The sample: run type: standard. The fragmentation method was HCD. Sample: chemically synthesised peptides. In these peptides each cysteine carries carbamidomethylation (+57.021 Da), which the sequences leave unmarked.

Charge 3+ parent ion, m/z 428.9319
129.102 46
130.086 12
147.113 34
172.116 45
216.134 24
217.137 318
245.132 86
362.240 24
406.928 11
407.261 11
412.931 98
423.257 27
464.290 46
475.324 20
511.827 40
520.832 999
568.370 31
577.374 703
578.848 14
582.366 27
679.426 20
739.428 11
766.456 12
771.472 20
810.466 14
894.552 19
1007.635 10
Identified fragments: y1 at 147.113; y3 at 362.240; y4 at 475.324; y8 at 771.472; y9^2+ at 464.290; y10^2+ at 520.832; y11^2+ at 577.374; b2 at 245.132; b7 at 739.428; b8 at 810.466; y1-H2O at 129.102; y1-NH3 at 130.086; y10-H2O^2+ at 511.827; y11-H2O^2+ at 568.370; a2 at 217.137; prec-NH3^3+ at 423.257; int(SK) at 216.134
Best match: MLLRPGAAISKK
Confidence: 99%
Mods: none | Theoretical neutral mass: 1283.7748 Da | Precursor error: -0.7 ppm | Matched intensity: 90% | Bond coverage: 8 of 11